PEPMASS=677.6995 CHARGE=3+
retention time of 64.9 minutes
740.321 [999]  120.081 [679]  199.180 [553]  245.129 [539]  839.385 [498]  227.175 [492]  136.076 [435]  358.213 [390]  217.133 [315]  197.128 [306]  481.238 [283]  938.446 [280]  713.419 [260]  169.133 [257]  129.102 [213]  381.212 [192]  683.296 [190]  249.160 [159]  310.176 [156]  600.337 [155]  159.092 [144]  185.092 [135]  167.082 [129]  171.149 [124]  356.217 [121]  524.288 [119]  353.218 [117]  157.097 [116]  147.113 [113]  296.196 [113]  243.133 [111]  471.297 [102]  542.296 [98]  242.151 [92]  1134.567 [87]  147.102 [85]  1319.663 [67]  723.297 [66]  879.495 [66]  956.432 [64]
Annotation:
120.081,immonium F
129.102,y1-18
136.076,immonium Y
147.113,y1
157.097,internal-VG
167.082,internal-PS-18
169.133,internal-PV-28
185.092,internal-PS
197.128,internal-PV
199.180,a2
217.133,internal-PF-28
227.175,b2
243.133,internal-LE
245.129,internal-PF
296.196,internal-PVV
310.176,y2
356.217,b3
358.213,internal-PFL
381.212,internal-PSPV
481.238,y4
542.296,internal-PFLPS
600.337,b5
683.296,y6
713.419,b6
723.297,y7-17
740.321,y7
839.385,y8
879.495,b8-18
938.446,y9
1134.567,y11
Plausible peptides:
- ILEPFLPSPVVVGSDGNYK | almost certain, 99%
Theoretical neutral mass: 2030.0724 Da | Precursor mass error: +2.1 ppm | Share of listed intensity explained: 89% | Protein match: Probable glycine dehydrogenase (decarboxylating) subunit 2 (gcvP2, S6A4C1) | Neutral mass: 2030.077 Da | Order not shown by the fragments: P4-F5, P7-S8, P9-V10, S14-D15, G16-N17

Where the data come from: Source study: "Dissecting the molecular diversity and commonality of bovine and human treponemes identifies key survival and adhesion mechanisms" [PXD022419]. Conditions of this sample: organism: Treponema pedis; material: cell pellet. Cleaved with trypsin. MS instrument: Q Exactive.